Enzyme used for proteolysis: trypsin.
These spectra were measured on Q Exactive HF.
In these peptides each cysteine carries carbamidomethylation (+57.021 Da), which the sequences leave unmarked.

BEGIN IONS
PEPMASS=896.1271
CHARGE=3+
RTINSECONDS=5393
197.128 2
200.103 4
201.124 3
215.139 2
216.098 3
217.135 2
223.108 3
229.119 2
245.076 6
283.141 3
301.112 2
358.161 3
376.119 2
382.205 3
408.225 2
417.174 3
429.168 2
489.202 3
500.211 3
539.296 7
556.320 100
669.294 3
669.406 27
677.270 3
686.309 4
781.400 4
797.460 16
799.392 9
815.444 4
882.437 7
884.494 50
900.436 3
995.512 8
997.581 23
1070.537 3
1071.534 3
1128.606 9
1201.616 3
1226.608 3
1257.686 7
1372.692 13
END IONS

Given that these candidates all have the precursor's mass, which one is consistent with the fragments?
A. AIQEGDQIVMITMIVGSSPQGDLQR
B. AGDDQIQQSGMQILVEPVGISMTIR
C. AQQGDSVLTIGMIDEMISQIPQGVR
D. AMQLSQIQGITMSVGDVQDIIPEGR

C fits best.

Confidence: near certain
Fragment annotation: {"556.320": "y5+", "669.406": "y6+", "797.460": "y7+", "884.494": "y8+", "997.581": "y9+", "1128.606": "y10+", "1257.686": "y11+", "1372.692": "y12+", "200.103": "b2+", "500.211": "b5+", "686.309": "b7+", "799.392": "b8+", "900.436": "b9+", "1070.537": "b11+", "539.296": "y5-NH3+", "669.294": "b7-NH3+", "882.437": "b9-H2O+", "995.512": "b10-H2O+", "197.128": "internal LT-H2O", "201.124": "internal IS", "215.139": "internal LT", "216.098": "internal SQ", "229.119": "internal ID", "245.076": "internal DE", "283.141": "internal PQG", "301.112": "internal QGD", "358.161": "internal IDE", "376.119": "internal DEM", "382.205": "internal PQGV", "489.202": "internal MIDE", "1071.534": "b11+ 13C"}